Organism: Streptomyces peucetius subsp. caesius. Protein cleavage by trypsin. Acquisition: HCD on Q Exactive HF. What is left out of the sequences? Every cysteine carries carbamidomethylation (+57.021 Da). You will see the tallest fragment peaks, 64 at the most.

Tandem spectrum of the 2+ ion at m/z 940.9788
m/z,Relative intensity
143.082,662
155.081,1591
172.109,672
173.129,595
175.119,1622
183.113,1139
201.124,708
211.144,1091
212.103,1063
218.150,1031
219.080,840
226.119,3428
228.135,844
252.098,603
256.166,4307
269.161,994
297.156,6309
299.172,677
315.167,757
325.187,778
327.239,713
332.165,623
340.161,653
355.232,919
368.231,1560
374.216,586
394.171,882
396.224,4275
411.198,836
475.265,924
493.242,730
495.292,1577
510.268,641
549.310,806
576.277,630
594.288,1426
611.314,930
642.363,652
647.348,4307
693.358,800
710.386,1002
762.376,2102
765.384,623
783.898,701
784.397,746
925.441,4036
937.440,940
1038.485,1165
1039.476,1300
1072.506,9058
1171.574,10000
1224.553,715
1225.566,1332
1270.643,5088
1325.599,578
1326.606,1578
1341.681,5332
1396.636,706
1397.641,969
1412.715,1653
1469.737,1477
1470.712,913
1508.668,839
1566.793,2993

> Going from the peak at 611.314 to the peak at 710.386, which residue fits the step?
The match is valine (V): gap 99.072, residue mass 99.068.

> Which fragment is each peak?
mz,ion
143.082,int. AA
155.081,int. PG
173.129,a2
175.119,y1
183.113,b2-18
201.124,b2
212.103,int. NP
226.119,int. PGA
297.156,b3-18
299.172,int. GAAV
315.167,b3
340.161,int. NPGA
374.216,y3
396.224,int. PGAAV
475.265,y4
495.292,int. PGAAVV
594.288,b7-17
611.314,b7
647.348,y6
693.358,b8-17
710.386,b8
762.376,y7
783.898,y15(2+)
784.397,y15(2+) iso1
925.441,y8
1072.506,y9
1171.574,y10
1270.643,y11
1341.681,y12
1412.715,y13
1469.737,y14
1566.793,y15

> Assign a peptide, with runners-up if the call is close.
VTNPGAAVVFYDTATAQR
Certainty: 99%

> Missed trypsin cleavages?
No.

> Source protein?
ABC transporter permease (OGH68_14375, A0ABY6I8I8), residues 188 to 205.

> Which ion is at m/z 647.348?
The peak at m/z 647.348 is the ion y6, which here means the last 6 residues (TATAQR), charge 1+.